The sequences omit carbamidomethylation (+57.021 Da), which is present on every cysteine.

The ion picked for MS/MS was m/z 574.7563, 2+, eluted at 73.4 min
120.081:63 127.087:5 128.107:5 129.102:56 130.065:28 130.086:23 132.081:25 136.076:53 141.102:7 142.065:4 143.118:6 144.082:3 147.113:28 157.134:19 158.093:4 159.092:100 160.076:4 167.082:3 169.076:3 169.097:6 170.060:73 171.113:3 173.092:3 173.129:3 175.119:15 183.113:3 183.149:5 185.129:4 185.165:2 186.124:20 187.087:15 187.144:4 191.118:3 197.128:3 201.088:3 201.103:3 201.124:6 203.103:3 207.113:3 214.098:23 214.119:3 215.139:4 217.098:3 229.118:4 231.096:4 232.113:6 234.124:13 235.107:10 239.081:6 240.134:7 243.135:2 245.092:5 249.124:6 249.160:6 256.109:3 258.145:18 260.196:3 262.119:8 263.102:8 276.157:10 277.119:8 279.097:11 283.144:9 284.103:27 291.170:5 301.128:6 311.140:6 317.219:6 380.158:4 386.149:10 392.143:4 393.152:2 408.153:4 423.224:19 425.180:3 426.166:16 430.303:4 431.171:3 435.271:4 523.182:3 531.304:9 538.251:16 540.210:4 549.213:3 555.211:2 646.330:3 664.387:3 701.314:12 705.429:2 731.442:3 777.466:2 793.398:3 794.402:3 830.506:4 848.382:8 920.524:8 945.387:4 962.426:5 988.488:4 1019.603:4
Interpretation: WNFYDFEK
Assignment confidence: 99%
Other possibilities: none
Mass error: +0.5 ppm | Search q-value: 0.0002 | Protein's organism: Treponema denticola | Neutral mass: 1147.498 Da
Matched peaks: y1 at 147.113, y2 at 276.157, y3 at 423.224, y4 at 538.251, y5 at 701.314, y6 at 848.382, y7 at 962.426, b2 at 301.128, y1-H2O at 129.102, y1-NH3 at 130.086, y2-H2O at 258.145, b2-NH3 at 284.103, b3-NH3 at 431.171, DFE internal at 392.143, NFY internal at 425.180, FYD internal at 426.166, NFYD internal at 540.210, YDFE internal at 555.211, immonium F at 120.081, immonium Y at 136.076, immonium W at 159.092

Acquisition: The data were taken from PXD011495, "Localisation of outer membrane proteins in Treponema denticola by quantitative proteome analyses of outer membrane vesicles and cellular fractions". Taxon: Treponema denticola ATCC 35405. The digest was prepared with trypsin. Instrument | Q Exactive.